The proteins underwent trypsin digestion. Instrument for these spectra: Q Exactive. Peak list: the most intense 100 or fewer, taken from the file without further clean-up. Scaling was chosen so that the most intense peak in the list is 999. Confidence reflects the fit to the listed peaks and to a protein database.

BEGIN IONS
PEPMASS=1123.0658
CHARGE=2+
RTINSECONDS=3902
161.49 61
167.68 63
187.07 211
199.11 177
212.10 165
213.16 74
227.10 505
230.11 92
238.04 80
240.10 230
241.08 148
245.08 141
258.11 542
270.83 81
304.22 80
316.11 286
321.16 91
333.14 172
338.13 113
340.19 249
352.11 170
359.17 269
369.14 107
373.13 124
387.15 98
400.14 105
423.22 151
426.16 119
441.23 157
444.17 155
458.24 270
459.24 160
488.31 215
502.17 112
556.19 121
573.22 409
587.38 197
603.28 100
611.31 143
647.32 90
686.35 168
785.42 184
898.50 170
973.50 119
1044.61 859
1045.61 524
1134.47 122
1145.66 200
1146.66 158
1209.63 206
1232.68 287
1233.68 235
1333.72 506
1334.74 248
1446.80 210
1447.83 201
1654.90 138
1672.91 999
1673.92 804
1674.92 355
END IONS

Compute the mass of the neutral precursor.
Applying (m/z − 1.00728) × 2 yields 2244.117 Da.

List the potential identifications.
ADEQEPELTSTPNFVVEVIK, very high, 99%

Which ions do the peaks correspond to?
ion	m/z
b2	187.07
internal-TP	199.11
internal-PN	212.10
internal-VI	213.16
internal-EP	227.10
internal-EQ-CO	230.11
internal-EQ-H2O	240.10
internal-DE	245.08
internal-EQ	258.11
b3	316.11
internal-PEL	340.19
internal-PNF	359.17
internal-DEQ	373.13
b4-H2O	426.16
internal-PELT	441.23
b4	444.17
internal-PNFV	458.24
internal-PNFV M+1	459.24
y4	488.31
internal-DEQE	502.17
b5-NH3	556.19
b5	573.22
y5	587.38
internal-PNFVVE	686.35
y9	1044.61
y9 M+1	1045.61
y10	1145.66
y10 M+1	1146.66
y11	1232.68
y11 M+1	1233.68
y12	1333.72
y13	1446.80
y15-H2O	1654.90
y15	1672.91
y15 M+1	1673.92
y15 M+2	1674.92

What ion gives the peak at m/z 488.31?
Identity of m/z 488.31: y4 - the last 4 residues (EVIK), charge 1+.

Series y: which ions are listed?
y4, y5, y9, y10, y11, y12, y13 and y15.